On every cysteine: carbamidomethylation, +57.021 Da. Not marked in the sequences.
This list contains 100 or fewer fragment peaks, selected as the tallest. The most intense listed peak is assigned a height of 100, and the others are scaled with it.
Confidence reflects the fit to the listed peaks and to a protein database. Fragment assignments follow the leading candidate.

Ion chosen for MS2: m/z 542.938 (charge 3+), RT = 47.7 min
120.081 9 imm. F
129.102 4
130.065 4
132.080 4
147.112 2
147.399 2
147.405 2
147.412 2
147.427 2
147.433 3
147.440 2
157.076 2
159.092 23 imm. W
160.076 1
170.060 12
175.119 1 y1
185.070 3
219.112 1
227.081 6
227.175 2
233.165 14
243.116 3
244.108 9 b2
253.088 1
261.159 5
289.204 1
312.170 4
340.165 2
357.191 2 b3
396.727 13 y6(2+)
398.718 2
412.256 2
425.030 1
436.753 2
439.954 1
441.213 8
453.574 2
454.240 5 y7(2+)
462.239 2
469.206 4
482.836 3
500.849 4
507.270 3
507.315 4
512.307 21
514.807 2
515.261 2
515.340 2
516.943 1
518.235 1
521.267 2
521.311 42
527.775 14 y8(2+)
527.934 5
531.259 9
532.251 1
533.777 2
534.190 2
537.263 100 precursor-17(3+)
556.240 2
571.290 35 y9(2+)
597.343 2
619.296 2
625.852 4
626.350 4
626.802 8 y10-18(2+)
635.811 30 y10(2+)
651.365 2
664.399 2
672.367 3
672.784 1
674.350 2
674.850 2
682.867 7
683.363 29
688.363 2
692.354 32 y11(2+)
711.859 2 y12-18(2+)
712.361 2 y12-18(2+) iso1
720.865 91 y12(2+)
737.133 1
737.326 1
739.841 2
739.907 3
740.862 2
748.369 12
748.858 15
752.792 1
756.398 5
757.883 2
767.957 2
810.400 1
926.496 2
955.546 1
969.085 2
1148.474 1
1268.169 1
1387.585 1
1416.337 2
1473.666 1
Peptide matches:
1. WGLESFDFSINRR	99%
Calculated monoisotopic mass: 1625.7950 Da
Order not shown by the fragments: F8-R12

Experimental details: Sample conditions: run type: standard. The technique used to fragment the peptides was HCD. Origin: chemical peptide synthesis.